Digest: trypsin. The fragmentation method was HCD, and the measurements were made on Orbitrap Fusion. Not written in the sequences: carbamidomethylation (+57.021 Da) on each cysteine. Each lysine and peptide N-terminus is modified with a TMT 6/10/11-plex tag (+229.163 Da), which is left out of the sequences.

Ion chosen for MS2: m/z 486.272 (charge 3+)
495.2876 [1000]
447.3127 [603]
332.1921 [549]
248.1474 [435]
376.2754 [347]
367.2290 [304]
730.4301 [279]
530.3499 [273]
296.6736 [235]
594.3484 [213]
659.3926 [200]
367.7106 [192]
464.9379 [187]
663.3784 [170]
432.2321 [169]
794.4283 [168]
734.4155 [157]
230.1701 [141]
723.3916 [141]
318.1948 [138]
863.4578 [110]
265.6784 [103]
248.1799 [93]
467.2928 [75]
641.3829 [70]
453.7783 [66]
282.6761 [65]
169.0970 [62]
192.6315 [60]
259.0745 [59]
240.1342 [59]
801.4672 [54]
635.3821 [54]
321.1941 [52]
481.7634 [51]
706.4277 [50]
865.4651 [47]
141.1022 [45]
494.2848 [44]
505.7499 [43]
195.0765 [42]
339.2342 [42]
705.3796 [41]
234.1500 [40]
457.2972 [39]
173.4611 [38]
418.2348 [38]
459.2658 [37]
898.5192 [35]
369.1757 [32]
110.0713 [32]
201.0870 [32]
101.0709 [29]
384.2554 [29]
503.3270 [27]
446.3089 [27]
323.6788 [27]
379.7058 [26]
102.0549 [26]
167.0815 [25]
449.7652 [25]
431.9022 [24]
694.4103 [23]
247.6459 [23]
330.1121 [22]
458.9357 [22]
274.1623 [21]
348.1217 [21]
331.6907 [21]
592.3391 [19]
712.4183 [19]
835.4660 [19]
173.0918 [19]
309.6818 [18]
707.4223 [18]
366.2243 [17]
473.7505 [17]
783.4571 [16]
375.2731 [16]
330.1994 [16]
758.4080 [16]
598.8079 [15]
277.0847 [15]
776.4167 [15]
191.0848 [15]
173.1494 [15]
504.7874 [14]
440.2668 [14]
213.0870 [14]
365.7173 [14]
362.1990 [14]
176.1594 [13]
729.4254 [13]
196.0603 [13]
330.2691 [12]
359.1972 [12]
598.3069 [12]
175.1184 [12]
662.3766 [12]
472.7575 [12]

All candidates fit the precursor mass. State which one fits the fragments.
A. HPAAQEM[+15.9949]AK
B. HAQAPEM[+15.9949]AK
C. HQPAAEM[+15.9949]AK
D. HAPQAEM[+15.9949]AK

The peptide is HQPAAEM[+15.9949]AK (C). Matches among the b and y ions: 11 for A, 11 for B, 20 for C and 14 for D.

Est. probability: 0.99
Ions assigned: 101.0709 [Q immonium] | 102.0549 [E immonium] | 110.0713 [H immonium] | 141.1022 [PA-CO internal] | 169.0970 [PA internal] | 173.0918 [AE-CO internal] | 201.0870 [AE internal] | 230.1701 [intact tag] | 240.1342 [PAA internal] | 248.1474 [b2^2] | 259.0745 [EM[+15.9949]-H2O internal] | 277.0847 [EM[+15.9949] internal] | 296.6736 [b3^2] | 323.6788 [b4-NH3^2] | 330.1121 [AEM[+15.9949]-H2O internal] | 330.1994 [y4-CH4SO^2] | 332.1921 [b4^2] | 339.2342 [a1] | 348.1217 [AEM[+15.9949] internal] | 359.1972 [b5-NH3^2] | 362.1990 [y4^2] | 367.2290 [b1] | 367.7106 [b5^2] | 369.1757 [PAAE internal] | 376.2754 [y1] | 432.2321 [b6^2] | 447.3127 [y2] | 449.7652 [y7-CH4SO^2] | 464.9379 [precursor-CH4SO^3] | 467.2928 [a2] | 472.7575 [y7-H2O^2] | 481.7634 [y7^2] | 495.2876 [b2] | 505.7499 [b7^2] | 530.3499 [y3-CH4SO] | 592.3391 [b3] | 594.3484 [y3] | 635.3821 [a4] | 659.3926 [y4-CH4SO] | 663.3784 [b4] | 705.3796 [y4-H2O] | 723.3916 [y4] | 730.4301 [y5-CH4SO] | 734.4155 [b5] | 776.4167 [y5-H2O] | 794.4283 [y5] | 801.4672 [y6-CH4SO] | 835.4660 [a6] | 863.4578 [b6] | 865.4651 [y6] | 898.5192 [y7-CH4SO]